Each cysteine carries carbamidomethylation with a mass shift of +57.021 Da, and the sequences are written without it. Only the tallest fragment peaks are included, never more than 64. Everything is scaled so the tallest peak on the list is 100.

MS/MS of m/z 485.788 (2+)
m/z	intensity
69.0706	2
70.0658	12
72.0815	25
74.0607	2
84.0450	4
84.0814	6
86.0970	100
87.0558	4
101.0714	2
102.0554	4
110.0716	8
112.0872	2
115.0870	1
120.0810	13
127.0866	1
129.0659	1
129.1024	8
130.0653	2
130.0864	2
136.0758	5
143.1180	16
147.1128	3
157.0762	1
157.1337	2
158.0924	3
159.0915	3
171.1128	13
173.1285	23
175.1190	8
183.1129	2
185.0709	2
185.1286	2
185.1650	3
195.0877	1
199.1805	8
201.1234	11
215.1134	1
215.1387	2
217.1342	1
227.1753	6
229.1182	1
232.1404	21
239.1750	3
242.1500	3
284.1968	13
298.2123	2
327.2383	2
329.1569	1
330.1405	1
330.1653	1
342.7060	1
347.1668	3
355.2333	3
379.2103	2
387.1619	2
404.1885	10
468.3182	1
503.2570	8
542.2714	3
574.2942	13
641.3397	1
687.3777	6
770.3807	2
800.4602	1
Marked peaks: y(1) 175.1190, y(4) 503.2570, y(5) 574.2942, y(6) 687.3777, b(3) 284.1968, b(5) 468.3182, y(1)-NH3 158.0924, a(2) 185.1650, VA-CO internal 143.1180, AI-CO internal 157.1337, VA internal 171.1128, AI internal 185.1286, VAIA internal 355.2333, Imm-V 72.0815, Imm-L/I 86.0970, Imm-N 87.0558, Imm-R-NH3 112.0872
First choice: LVAIANDVR
Est. probability: 0.98
Next best: none close
PTMs: none
Elemental formula: C42H75N13O13
Cleavages seen: 4 of 8
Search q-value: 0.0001
Measured neutral mass: 969.561 Da
Order taken from the database: L1-A3, N6-V8

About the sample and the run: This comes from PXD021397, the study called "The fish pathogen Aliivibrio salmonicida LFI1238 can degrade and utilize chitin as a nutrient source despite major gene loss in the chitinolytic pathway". The sample comes from Aliivibrio salmonicida LFI1238. Experimental condition: strain: LFI1238; medium: minimal medium with 1% beta-chitin as sole carbon source; time: mid-exponential phase. The sample was digested using trypsin. Instrument used: Q Exactive. Fragmentation used: HCD.